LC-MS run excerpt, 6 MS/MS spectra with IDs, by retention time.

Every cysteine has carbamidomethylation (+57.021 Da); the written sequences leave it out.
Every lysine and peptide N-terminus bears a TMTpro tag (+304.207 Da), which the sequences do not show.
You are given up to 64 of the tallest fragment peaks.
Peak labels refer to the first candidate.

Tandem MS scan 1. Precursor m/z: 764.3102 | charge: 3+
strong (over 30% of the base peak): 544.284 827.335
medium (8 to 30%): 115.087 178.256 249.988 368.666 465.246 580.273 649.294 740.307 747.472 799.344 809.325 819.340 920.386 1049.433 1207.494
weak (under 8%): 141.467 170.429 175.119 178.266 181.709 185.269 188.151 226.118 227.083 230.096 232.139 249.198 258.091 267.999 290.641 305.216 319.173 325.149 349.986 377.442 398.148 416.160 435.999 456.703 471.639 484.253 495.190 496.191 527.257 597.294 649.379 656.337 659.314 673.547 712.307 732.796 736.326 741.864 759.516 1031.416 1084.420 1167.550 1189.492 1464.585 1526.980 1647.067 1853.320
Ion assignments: 175.119: y1; 232.139: y2; 319.173: y3; 544.284: y5; 659.314: y6; 819.340: y7; 920.386: y8; 1049.433: y9; 1207.494: y11; 1464.585: y13; 732.796: y13++; 465.246: b1; 580.273: b2; 740.307: b3; 827.335: b4; 1084.420: b6; 527.257: y5-NH3; 1031.416: y9-H2O; 1189.492: y11-H2O; 809.325: b4-H2O; 712.307: a3; 799.344: a4; 226.118: PQ internal; 230.096: PC-CO internal; 258.091: PC internal; 416.160: PCGT internal; 305.216: intact tag
Possible peptides:
1) CDCSPCGTETCDPQSGR [0.99]
Error: +1.9 ppm; Bonds covered: 13 of 16; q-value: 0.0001

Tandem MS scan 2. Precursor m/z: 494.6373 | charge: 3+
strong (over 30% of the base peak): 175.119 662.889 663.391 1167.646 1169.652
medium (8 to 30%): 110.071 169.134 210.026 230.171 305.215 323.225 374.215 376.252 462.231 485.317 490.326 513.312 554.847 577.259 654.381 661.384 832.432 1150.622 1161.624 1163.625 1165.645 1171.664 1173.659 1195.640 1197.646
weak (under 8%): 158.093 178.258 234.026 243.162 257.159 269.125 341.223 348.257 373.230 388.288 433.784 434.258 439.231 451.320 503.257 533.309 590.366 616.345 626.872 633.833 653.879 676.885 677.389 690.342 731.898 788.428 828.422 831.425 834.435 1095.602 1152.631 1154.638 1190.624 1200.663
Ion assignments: 175.119: y1; 374.215: y3; 503.257: y4; 616.345: y5; 434.258: b1; 433.784: b2++; 490.326: b3++; 554.847: b4++; 590.366: b5++; 158.093: y1-NH3; 305.215: intact tag
Possible peptides:
1) EKLEAQR [0.90]
Error: +2.8 ppm; Bonds covered: 6 of 6; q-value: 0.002

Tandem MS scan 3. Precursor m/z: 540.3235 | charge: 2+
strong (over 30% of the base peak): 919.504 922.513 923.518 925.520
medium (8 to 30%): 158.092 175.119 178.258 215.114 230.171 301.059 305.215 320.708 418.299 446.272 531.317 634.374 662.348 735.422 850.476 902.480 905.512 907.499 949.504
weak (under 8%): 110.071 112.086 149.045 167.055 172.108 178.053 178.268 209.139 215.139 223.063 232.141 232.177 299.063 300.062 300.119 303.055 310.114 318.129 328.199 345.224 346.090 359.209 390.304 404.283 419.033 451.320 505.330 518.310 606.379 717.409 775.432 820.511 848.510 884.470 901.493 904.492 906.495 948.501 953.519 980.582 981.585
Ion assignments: 175.119: y1; 232.141: y2; 345.224: y3; 446.272: y4; 662.348: y6; 418.299: b1; 505.330: b2; 634.374: b3; 735.422: b4; 848.510: b5; 158.092: y1-NH3; 215.114: y2-NH3; 328.199: y3-NH3; 717.409: b4-H2O; 390.304: a1; 606.379: a3; 820.511: a5; 531.317: parent-H2O++; 300.119: SET-H2O internal; 318.129: SET internal; 112.086: imm(R-NH3); 305.215: intact tag
Possible peptides:
1) LSETLGR [0.99]
Error: +1.6 ppm; Bonds covered: 6 of 6; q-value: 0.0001

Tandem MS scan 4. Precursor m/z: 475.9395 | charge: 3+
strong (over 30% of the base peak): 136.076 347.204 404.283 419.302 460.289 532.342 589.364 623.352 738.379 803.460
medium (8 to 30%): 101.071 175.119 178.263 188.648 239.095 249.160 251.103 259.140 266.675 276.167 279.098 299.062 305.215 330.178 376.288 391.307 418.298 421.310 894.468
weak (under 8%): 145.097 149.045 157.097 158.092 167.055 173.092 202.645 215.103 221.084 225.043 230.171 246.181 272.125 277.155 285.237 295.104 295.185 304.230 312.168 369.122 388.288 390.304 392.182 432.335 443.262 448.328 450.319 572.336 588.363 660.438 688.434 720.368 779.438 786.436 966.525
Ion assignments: 175.119: y1; 276.167: y2; 347.204: y3; 460.289: y4; 623.352: y5; 738.379: y6; 894.468: y8; 404.283: b1; 532.342: b2; 589.364: b3; 688.434: b4; 803.460: b5; 966.525: b6; 158.092: y1-NH3; 259.140: y2-NH3; 330.178: y3-NH3; 443.262: y4-NH3; 720.368: y6-H2O; 572.336: b3-NH3; 786.436: b5-NH3; 376.288: a1; 660.438: a4; 145.097: AT-CO internal; 157.097: GV internal; 173.092: AT internal; 215.103: VD internal; 249.160: YL-CO internal; 251.103: DY-CO internal; 272.125: GVD internal; 277.155: YL internal; 279.098: DY internal; 392.182: DYL internal; 101.071: imm(Q); 136.076: imm(Y); 305.215: intact tag
Possible peptides:
1) VQGVDYLATR [0.99]
Error: +1.3 ppm; Bonds covered: 9 of 9; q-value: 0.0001

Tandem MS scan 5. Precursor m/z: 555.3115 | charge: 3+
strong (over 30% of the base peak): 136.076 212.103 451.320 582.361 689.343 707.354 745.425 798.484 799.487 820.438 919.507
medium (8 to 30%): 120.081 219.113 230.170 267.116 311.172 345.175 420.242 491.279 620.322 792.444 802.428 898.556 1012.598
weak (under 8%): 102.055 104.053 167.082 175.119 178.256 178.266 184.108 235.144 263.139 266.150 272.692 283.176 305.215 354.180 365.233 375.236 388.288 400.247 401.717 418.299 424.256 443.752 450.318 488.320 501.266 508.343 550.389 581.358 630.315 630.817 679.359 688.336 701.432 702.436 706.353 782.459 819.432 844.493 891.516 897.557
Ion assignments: 451.320: y1; 582.361: y2; 745.425: y3; 844.493: y4; 420.242: b1; 491.279: b2; 620.322: b3; 707.354: b4; 820.438: b5; 919.507: b6; 689.343: b4-H2O; 802.428: b5-H2O; 679.359: a4; 792.444: a5; 891.516: a6; 235.144: VY-CO internal; 263.139: VY internal; 102.055: imm(E); 104.053: imm(M); 136.076: imm(Y); 305.215: intact tag
Possible peptides:
1) DAESLVYMK [0.99]
Error: -1.3 ppm; Bonds covered: 8 of 8; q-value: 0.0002

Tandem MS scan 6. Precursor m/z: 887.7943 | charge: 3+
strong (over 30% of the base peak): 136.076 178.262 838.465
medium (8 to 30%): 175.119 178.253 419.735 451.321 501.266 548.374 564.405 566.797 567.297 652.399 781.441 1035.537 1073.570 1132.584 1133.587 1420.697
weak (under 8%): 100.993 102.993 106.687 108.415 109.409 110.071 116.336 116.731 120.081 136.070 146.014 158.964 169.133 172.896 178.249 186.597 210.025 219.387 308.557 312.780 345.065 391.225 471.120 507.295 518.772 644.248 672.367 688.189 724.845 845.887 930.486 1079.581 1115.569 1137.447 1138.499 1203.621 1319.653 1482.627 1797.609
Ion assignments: 175.119: y1; 1035.537: y8; 1132.584: y9; 566.797: y9++; 1203.621: y10; 652.399: b3; 781.441: b4; 838.465: b5; 120.081: imm(F); 136.076: imm(Y); 567.297: y9++ isotope; 1133.587: y9 isotope
Possible peptides:
1) ALYEGYAAVTDAPPECFLTLR [0.90]
Error: +4.9 ppm; Bonds covered: 7 of 20; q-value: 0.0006

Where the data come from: Sample species: Mus musculus. Recorded for this sample: material: heart. Digestion protease: trypsin. Tandem mass spectra were obtained on Orbitrap Fusion Lumos by means of HCD fragmentation.